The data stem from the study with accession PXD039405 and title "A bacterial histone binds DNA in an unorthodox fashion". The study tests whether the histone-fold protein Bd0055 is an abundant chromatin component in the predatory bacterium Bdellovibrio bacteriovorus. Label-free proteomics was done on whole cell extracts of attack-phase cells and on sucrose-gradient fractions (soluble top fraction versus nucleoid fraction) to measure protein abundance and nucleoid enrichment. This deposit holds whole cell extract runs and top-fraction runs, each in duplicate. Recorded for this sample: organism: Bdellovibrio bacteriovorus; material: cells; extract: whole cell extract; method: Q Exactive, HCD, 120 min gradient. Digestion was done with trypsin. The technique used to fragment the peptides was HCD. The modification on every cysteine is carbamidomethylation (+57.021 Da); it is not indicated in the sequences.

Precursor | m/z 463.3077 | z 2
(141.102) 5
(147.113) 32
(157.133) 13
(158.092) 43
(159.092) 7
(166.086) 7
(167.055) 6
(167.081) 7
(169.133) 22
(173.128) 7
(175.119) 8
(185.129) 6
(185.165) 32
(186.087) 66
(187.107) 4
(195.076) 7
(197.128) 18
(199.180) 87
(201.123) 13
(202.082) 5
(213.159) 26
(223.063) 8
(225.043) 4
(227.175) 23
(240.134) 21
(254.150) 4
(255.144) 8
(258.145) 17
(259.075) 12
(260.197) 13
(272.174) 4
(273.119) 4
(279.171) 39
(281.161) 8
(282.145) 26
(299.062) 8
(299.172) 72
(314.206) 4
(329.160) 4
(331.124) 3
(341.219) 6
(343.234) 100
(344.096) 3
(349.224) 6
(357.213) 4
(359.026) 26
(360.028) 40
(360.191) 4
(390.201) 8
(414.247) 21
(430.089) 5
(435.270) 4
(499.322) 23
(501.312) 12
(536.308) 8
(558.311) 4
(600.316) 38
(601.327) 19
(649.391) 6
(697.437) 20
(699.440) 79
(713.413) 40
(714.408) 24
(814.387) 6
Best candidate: LISLGVPVK
Probability correct: 90%
Modifications: none | Elemental formula: C44H80N10O11 | Theoretical neutral mass: 924.6008 Da | Explained intensity: 33% | Bonds covered: 5 of 8 | Source protein: DNA polymerase III subunit gamma/tau (dnaX, A0A1Z3N453) | Protein positions: 506-514 | Species: Bdellovibrio bacteriovorus | Observed mass: 924.601 Da | Order taken from the database: G5-V6, P7-V8
Fragment assignments: y1+ = 147.113, a2+ = 199.180, b2+ = 227.175, internal SLG-H2O = 240.134, internal GVP = 254.150, internal SLG = 258.145, b3+ = 314.206, y7-H2O++ = 341.219, y3+ = 343.234, internal SLGV = 357.213, y5+ = 499.322, y7+ = 699.440